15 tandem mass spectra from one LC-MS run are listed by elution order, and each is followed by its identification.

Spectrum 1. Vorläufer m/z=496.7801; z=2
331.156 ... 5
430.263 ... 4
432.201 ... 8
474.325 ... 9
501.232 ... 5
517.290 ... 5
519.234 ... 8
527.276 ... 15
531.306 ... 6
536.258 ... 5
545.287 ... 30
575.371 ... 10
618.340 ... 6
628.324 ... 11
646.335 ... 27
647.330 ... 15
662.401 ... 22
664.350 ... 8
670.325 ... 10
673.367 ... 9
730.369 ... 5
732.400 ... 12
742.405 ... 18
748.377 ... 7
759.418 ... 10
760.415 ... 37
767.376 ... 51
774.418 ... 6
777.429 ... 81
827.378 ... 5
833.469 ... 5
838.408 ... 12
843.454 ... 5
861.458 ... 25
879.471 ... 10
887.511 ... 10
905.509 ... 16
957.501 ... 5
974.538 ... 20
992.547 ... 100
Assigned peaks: y4 = 474.325, y5 +T = 575.371, y6 +S = 662.401, y7 +D = 777.429, y8 +K = 905.509, b3 +SKD = 331.156, b5 +ST = 519.234, b6 +K = 647.330, b7 +L = 760.415, b8 +T = 861.458, y7-H2O = 759.418, y8-H2O = 887.511, b5-H2O = 501.232, b7-H2O = 742.405, b8-H2O = 843.454, a8 = 833.469, precursor = 992.547, internal STKL = 430.263, internal KDST = 432.201
Putative peptide: SKDSTKLTL (0.99)
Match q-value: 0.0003

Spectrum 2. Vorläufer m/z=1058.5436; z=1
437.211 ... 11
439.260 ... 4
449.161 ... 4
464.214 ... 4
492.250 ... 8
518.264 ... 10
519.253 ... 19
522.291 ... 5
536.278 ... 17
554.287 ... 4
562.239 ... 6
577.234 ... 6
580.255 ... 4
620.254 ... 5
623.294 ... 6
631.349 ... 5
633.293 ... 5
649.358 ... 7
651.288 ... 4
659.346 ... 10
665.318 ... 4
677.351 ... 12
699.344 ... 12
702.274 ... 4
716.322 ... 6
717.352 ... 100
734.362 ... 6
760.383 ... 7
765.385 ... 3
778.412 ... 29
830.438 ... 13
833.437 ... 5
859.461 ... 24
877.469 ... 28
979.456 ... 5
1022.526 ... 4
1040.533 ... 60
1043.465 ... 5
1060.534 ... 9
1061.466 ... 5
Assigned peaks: y4 = 519.253, y6 +PT = 717.352, y7 +I = 830.438, b4 = 439.260, b6 +TH = 677.351, b7 +T = 778.412, b8 +V = 877.469, y6-H2O = 699.344, b5-H2O = 522.291, b6-H2O = 659.346, b7-H2O = 760.383, b8-H2O = 859.461, a6 = 649.358, precursor-H2O = 1040.533, internal PTHT = 437.211, internal PTHTV = 536.278
Putative peptide: EVIPTHTVY (0.99)
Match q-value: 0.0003

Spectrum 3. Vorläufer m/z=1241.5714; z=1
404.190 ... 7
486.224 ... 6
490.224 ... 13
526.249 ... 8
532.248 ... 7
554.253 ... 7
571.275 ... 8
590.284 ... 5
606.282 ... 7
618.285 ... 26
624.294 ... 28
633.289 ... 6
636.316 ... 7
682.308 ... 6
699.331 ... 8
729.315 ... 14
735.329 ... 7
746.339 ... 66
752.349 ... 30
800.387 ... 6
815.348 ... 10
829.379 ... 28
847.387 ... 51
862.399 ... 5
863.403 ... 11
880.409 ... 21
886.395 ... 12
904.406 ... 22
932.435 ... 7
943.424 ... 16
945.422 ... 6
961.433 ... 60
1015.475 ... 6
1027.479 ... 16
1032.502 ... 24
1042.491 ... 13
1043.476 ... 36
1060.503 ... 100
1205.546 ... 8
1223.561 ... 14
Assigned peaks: y6 = 624.294, y7 +Q = 752.349, y8 +Q = 880.409, y9 +F = 1027.479, b4 = 490.224, b5 +Q = 618.285, b6 +Q = 746.339, b7 +T = 847.387, b8 +G = 904.406, b9 +G = 961.433, b10 +V = 1060.503, y6-H2O = 606.282, y7-NH3 = 735.329, y8-H2O = 862.399, b6-NH3 = 729.315, b7-H2O = 829.379, b8-H2O = 886.395, b9-H2O = 943.424, b10-H2O = 1042.491, b10-NH3 = 1043.476, a5 = 590.284, a10 = 1032.502, precursor-H2O = 1223.561, internal FQQ = 404.190, internal QQQT = 486.224, internal FQQQ = 532.248
Putative peptide: DVFQQQTGGVY (0.99)
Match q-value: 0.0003

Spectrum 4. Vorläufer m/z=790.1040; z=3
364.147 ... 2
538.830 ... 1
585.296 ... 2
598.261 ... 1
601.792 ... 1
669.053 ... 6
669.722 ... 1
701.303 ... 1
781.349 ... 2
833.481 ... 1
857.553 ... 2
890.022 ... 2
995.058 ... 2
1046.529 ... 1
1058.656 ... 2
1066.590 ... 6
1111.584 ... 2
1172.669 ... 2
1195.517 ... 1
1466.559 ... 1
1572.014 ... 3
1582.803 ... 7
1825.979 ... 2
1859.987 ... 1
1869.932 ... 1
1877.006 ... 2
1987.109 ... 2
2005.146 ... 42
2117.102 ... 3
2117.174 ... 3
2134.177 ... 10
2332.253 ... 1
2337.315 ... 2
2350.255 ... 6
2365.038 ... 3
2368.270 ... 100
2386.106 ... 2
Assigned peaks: y7 = 857.553, y10 +DSL = 1172.669, y14²⁺ = 833.481, y15²⁺ +I = 890.022, y17 +PE = 2005.146, y17³⁺ = 669.053, y18 +E = 2134.177, b3 +AYE = 364.147, b14 = 1582.803, b19²⁺ = 1111.584, y17-H2O = 1987.109, y18-NH3 = 2117.174, b18-NH3²⁺ = 1046.529, precursor = 2368.270
Putative peptide: AYEPEISRLHDSLAIERKIK (0.90)
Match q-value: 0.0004

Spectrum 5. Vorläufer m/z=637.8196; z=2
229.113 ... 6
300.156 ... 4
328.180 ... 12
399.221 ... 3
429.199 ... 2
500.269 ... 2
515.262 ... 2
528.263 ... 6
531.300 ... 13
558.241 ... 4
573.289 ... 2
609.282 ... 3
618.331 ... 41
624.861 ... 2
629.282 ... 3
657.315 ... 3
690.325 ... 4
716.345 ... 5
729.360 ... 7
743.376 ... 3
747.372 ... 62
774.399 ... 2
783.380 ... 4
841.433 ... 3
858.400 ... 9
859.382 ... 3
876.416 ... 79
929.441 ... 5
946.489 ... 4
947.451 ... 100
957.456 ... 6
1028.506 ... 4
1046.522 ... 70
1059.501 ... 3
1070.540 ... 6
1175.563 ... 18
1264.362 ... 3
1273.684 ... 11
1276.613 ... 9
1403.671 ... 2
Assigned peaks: y4 = 531.300, y5 +S = 618.331, y6 +E = 747.372, y7 +E = 876.416, y8 +A = 947.451, y9 +V = 1046.522, y10 +E = 1175.563, b4 = 399.221, b5 +E = 528.263, b9 = 957.456, b10 +L = 1070.540, y6-H2O = 729.360, y7-H2O = 858.400, y7-NH3 = 859.382, y8-H2O = 929.441, y9-H2O = 1028.506, a5 = 500.269, internal EV = 229.113, internal EVA = 300.156, internal EVAE = 429.199
Putative peptide: VEVAEESGRLW (0.99)
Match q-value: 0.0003

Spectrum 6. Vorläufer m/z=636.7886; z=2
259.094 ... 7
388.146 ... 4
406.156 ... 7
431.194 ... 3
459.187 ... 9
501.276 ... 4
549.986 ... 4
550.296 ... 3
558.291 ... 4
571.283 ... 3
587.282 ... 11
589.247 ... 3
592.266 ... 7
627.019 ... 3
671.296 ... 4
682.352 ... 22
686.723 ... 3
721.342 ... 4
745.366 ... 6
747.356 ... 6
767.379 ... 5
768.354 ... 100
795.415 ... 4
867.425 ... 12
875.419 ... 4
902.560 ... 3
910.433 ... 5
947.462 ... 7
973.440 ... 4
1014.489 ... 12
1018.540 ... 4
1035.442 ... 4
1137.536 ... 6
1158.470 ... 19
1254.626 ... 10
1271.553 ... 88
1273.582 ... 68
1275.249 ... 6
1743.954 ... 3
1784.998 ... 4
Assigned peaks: y5 = 671.296, y6 +P = 768.354, y7 +V = 867.425, y8 +F = 1014.489, b2 +EE = 259.094, b3 +F = 406.156, b3-H2O = 388.146, internal PEMT = 459.187, internal PEMTK = 587.282
Putative peptide: EEFVPEMTKY (0.90)
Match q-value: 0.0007

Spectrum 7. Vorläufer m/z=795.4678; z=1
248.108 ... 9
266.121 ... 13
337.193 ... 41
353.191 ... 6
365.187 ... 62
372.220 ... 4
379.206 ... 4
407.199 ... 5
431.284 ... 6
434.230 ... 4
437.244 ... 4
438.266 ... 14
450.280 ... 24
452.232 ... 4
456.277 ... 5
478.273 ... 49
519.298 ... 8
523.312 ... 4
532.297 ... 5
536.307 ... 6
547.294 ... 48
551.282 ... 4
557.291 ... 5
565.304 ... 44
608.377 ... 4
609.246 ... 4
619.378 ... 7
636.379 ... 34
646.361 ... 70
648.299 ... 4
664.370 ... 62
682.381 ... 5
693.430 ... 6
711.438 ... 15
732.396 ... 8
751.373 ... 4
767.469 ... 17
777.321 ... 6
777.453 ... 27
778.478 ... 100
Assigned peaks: y4 = 431.284, b3 +HAG = 266.121, b4 +V = 365.187, b5 +I = 478.273, b6 +S = 565.304, b7 +V = 664.370, b6-H2O = 547.294, b7-H2O = 646.361, a4 = 337.193, a5 = 450.280, a7 = 636.379, precursor-H2O = 777.453
Putative peptide: HAGVISVL (0.98)
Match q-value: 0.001

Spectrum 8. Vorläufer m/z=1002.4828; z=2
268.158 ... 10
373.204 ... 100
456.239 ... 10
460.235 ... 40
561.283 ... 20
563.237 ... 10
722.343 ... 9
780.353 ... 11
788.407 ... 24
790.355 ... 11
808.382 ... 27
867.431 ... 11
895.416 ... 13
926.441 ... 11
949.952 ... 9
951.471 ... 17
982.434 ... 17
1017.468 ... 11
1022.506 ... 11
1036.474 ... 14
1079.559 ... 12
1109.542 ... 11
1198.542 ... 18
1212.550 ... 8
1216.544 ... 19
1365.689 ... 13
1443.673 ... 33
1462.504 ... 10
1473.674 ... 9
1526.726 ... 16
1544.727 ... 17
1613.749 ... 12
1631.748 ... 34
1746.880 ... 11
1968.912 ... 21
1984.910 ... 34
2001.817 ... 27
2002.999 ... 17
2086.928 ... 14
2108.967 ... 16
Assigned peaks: y4 = 373.204, y5 +S = 460.235, y6 +T = 561.283, y9 +GGL = 788.407, y10 +Y = 951.471, y11 +A = 1022.506, y12 +S = 1109.542, b9 = 808.382, b10 +S = 895.416, b11 +S = 982.434, b13 +AY = 1216.544, b16 +GGL = 1443.673, b17 +T = 1544.727, b18 +S = 1631.748, b6-H2O = 563.237, b9-H2O = 790.355, b13-H2O = 1198.542, b17-H2O = 1526.726, b18-H2O = 1613.749
Putative peptide: TTSGYAGGLSSAYGGLTSPGLS (0.90)
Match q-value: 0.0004

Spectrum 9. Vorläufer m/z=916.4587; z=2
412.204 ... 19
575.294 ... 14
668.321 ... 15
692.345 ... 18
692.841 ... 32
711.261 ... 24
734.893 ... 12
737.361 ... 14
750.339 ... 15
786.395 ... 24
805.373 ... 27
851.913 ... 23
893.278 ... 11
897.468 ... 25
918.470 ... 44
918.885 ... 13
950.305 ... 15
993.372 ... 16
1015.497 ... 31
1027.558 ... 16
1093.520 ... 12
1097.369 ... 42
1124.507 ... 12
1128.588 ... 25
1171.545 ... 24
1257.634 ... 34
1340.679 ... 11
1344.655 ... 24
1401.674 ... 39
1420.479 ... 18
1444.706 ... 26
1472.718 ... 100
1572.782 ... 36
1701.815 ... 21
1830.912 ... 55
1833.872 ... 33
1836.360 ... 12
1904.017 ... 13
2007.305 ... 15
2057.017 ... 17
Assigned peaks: y6 = 575.294, y10 = 1027.558, y14²⁺ = 734.893, b7 = 805.373, b9 +PI = 1015.497, b10 +L = 1128.588, b11 +E = 1257.634, b12 +S = 1344.655, b13 +G = 1401.674, b14 +A = 1472.718, b15²⁺ +V = 786.395, b13-H2O²⁺ = 692.345, b13-NH3²⁺ = 692.841, a14 = 1444.706
Putative peptide: EFSPSKEPILESGAVEL (0.99)
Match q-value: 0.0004

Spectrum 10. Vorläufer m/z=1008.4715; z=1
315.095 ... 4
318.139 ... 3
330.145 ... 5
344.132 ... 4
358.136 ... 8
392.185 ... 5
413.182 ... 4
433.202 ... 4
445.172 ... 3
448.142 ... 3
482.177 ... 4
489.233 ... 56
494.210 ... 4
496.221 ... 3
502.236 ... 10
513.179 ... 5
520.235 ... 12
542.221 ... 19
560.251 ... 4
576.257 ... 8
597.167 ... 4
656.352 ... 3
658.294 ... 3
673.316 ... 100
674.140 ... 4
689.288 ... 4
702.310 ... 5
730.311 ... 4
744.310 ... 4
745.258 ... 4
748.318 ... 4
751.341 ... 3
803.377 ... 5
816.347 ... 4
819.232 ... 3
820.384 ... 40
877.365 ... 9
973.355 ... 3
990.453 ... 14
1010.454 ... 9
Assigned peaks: y3 +MEI = 392.185, y4 +P = 489.233, y5 +S = 576.257, y6 +P = 673.316, y7 +F = 820.384, b4 = 433.202, b5 +S = 520.235, b7 +PM = 748.318, b8 +E = 877.365, b7-H2O = 730.311, precursor-H2O = 990.453, internal PME = 358.136, internal PSPM = 413.182, internal SPME = 445.172, internal PSPME = 542.221
Putative peptide: TSFPSPMEI (0.99)
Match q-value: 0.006

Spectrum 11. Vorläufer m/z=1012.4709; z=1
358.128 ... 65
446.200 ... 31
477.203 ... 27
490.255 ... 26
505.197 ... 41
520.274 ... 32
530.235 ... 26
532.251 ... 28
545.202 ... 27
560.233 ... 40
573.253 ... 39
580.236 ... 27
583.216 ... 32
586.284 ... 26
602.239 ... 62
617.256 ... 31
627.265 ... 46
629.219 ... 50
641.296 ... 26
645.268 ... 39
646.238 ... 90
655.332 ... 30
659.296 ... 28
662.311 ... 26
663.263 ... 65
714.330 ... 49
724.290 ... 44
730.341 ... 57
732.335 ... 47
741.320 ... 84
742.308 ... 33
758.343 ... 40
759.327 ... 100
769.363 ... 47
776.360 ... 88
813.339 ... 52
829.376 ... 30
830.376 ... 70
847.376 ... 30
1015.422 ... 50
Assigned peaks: y6 = 655.332, y7 +N = 769.363, b3 +NEN = 358.128, b4 +F = 505.197, b6 +GT = 663.263, b7 +L = 776.360, b8 +A = 847.376, y5-H2O = 490.255, b5-NH3 = 545.202, b6-H2O = 645.268, b6-NH3 = 646.238, b7-H2O = 758.343, b7-NH3 = 759.327, b8-H2O = 829.376, a4 = 477.203
Putative peptide: NENFGTLAF (0.99)
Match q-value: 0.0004

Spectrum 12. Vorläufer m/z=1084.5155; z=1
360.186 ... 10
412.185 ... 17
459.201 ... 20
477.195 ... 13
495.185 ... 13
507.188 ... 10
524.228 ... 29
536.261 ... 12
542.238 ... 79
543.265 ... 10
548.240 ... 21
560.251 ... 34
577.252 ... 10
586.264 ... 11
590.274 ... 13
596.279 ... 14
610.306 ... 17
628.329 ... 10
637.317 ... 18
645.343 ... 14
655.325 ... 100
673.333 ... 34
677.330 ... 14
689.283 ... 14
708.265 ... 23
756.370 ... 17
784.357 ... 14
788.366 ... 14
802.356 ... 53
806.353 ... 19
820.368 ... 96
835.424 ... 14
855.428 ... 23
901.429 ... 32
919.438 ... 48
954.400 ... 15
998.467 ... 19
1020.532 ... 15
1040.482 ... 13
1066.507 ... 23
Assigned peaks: y3 +M[+15.9949]VF = 412.185, b4 = 459.201, b5 +T = 560.251, b6 +I = 673.333, b7 +M[+15.9949] = 820.368, b8 +V = 919.438, b5-H2O = 542.238, b6-H2O = 655.325, b7-CH4SO = 756.370, b7-H2O = 802.356, b8-CH4SO = 855.428, b8-H2O = 901.429, a6 = 645.343, precursor-H2O = 1066.507, internal IM[+15.9949]V = 360.186, internal DTIM[+15.9949] = 477.195
Putative peptide: ELTDTIM[+15.9949]VF (0.99)
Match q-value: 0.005

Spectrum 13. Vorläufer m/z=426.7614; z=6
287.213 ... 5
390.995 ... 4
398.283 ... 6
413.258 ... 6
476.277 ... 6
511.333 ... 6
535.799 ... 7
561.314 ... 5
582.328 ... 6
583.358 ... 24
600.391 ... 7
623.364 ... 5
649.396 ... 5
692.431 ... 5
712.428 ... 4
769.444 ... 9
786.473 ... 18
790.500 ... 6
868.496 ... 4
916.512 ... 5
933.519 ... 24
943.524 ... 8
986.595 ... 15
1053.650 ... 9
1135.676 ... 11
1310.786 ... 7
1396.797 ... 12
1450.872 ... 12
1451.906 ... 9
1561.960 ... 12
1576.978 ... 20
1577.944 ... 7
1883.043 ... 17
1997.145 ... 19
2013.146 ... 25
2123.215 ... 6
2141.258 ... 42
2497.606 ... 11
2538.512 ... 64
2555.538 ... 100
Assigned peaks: y5 = 600.391, y6 +W = 786.473, y7 +F = 933.519, y8²⁺ +H = 535.799, y11 +GLR = 1396.797, b3 +RLK = 398.283, b16 = 2013.146, y3-NH3 = 413.258, y5-NH3 = 583.358, y6-NH3 = 769.444, y7-NH3 = 916.512, y17-NH3 = 2141.258, precursor = 2555.538
Putative peptide: RLKKIRAHRGLRHFWGLRVR (0.90)
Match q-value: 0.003

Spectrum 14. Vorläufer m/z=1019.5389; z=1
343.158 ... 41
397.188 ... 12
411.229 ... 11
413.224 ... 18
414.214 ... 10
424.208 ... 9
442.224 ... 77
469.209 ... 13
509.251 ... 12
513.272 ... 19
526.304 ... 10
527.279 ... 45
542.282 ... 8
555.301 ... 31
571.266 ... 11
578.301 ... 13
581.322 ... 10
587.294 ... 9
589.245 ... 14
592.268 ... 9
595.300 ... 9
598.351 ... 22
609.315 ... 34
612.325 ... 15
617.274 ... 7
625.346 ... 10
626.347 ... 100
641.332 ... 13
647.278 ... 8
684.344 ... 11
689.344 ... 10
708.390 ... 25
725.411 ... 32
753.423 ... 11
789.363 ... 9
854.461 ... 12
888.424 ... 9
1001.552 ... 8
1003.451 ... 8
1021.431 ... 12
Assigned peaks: y5 = 578.301, b3 +NEV = 343.158, b4 +V = 442.224, b5 +L = 555.301, b6 +A = 626.347, b7 +V = 725.411, b8 +E = 854.461, b4-H2O = 424.208, b6-NH3 = 609.315, b7-NH3 = 708.390, a6 = 598.351
Putative peptide: NEVVLAVEF (0.99)
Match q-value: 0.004

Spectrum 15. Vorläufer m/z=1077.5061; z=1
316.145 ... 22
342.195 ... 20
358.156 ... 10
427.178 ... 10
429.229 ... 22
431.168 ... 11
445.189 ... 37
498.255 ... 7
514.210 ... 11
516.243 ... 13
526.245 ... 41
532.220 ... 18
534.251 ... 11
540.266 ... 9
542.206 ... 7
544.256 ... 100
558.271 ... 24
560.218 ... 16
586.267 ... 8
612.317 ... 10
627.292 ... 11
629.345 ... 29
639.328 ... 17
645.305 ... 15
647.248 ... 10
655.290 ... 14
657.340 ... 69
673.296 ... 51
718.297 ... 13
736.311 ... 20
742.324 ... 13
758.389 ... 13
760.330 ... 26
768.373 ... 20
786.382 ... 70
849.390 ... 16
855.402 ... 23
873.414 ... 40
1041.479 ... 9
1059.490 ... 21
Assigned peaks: y4 = 534.251, y6 +SD = 736.311, y7 +I = 849.390, b3 +DII = 342.195, b4 +S = 429.229, b5 +D = 544.256, b6 +L = 657.340, b7 +E = 786.382, b8 +S = 873.414, y4-H2O = 516.243, y6-H2O = 718.297, b5-H2O = 526.245, b6-H2O = 639.328, b7-H2O = 768.373, b8-H2O = 855.402, a6 = 629.345, a7 = 758.389, precursor-H2O = 1059.490, internal ISD = 316.145, internal DLE = 358.156, internal SDLE = 445.189
Putative peptide: DIISDLESW (0.99)
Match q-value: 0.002

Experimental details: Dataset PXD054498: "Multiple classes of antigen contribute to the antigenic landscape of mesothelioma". Material from Homo sapiens was analysed. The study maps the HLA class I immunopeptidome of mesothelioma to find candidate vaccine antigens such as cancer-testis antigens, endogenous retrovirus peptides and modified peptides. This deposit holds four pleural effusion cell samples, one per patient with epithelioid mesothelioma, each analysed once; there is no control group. Recorded for this sample: material: pleural effusion cells; clinical group: epithelioid malignant pleural mesothelioma; extract: HLA class I peptides (W6/32 immunoprecipitation). The experiment did not involve protease digestion of the sample. These spectra were measured on Bruker Daltonics timsTOF series.